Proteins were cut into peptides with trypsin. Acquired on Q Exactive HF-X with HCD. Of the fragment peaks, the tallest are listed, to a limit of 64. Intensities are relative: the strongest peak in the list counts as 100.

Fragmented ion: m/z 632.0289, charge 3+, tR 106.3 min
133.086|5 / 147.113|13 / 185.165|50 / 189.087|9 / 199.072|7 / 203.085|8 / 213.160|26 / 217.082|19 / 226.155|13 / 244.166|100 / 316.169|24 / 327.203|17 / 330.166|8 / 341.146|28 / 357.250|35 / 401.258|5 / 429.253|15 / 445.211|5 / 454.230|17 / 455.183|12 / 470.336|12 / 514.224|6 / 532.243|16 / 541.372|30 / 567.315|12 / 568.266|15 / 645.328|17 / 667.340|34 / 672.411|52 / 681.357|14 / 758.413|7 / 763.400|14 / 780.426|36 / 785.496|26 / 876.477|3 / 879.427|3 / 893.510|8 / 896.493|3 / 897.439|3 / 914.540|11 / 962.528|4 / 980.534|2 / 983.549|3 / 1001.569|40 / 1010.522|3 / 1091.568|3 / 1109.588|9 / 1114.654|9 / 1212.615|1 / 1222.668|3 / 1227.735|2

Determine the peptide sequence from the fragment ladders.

Converting the precursor at m/z 632.0289 (3+) to neutral mass gives 1893.065 Da.

y series, C-terminal end first, starting from the mass of water plus a proton (19.018):
y1 147.113: +128.095 = K
y2 244.166: +97.053 = P
y3 357.250: +113.084 = L/I
y4 470.336: +113.086 = L/I
y5 541.372: +71.036 = A
y6 672.411: +131.039 = M
y7 785.496: +113.085 = L/I
y8 914.540: +129.044 = E
y9 1001.569: +87.029 = S
y10 1114.654: +113.085 = L/I
y11 1227.735: +113.081 = L/I
MH+ minus the last y ion: 666.34 = an unassigned stretch

b ladder, read from the N-terminal end, beginning with a proton (1.007):
b2 213.160: +212.153 = possibly L/I + V
b3 327.203: +114.043 = N
b(n) 667.340: +340.137 = an unassigned stretch
b(n) 780.426: +113.086 = L/I
b(n) 893.510: +113.084 = L/I
b(n) 980.534: +87.024 = S
b(n) 1109.588: +129.054 = E
b(n) 1222.668: +113.080 = L/I

So far the sequence reads [212.153]N[340.137]LLSELMALLPK, with masses in place of the unread parts. L is written for L/I.

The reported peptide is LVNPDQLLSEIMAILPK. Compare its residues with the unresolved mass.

- LV: calculated 212.152, observed 212.153
- PDQ: calculated 340.138, observed 340.137
Whole peptide: calculated 1893.065 Da, measured 1893.065.

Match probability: 99%
Labelled peaks:
y1 147.113
y2 244.166
y3 357.250
y4 470.336
y5 541.372
y6 672.411
y7 785.496
y8 914.540
y9 1001.569
y10 1114.654
y11 1227.735
b2 213.160
b3 327.203
b6 667.340
b7 780.426
b8 893.510
b9 980.534
b10 1109.588
b11 1222.668
y2-H2O 226.155
b7-NH3 763.400
b8-NH3 876.477
b9-H2O 962.528
b10-H2O 1091.568
a2 185.165
internal SE-CO 189.087
internal SE-H2O 199.072
internal MA 203.085
internal SE 217.082
internal IMA 316.169
internal LSE 330.166
internal PDQ 341.146
internal IMAI 429.253
internal EIMA 445.211
internal PDQL 454.230
internal PDQLL 567.315